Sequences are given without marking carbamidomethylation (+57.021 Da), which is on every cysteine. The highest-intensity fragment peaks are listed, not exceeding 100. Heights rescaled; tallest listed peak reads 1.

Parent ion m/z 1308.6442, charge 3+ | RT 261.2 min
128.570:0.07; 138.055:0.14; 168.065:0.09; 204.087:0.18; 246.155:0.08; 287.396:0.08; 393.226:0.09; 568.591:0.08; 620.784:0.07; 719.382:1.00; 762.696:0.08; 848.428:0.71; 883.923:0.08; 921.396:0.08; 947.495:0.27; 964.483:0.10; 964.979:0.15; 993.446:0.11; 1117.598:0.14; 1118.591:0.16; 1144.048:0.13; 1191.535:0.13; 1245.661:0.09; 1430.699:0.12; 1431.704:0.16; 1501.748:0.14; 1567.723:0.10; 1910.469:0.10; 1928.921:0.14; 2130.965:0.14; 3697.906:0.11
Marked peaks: y2 +AR at 246.155, y3 +F at 393.226, y6 +PTQ at 719.382, y7 +E at 848.428, y8 +V at 947.495, y10 +GL at 1117.598, y11 +Q at 1245.661, y14 +AGQ at 1501.748, y18(2+) at 964.483, b9 at 921.396, b12 +AQA at 1191.535, y18(2+) 13C at 964.979, y10 13C at 1118.591
Sequence: ALCGFTEAAAQAAYLVGVSDPNSQAGQQGLVEPTQFAR isolated at M+1
Assignment confidence: 0.35
Could also be: ALCGFTEAAAQAAYLVGVSDPNSQAGQ(deam)QGLVEPTQFAR [0.30]; ALCGFTEAAAQAAYLVGVSDPN(deam)SQAGQQGLVEPTQFAR [0.10]; ALCGFTEAAAQAAYLVGVSDPNSQ(deam)AGQQGLVEPTQFAR [0.10]
Taxon: Homo sapiens
Measured neutral mass: 3922.911 Da (M+1 peak)

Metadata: The material is from Homo sapiens. Proteins were subjected to digestion with trypsin. Fragmentation = HCD.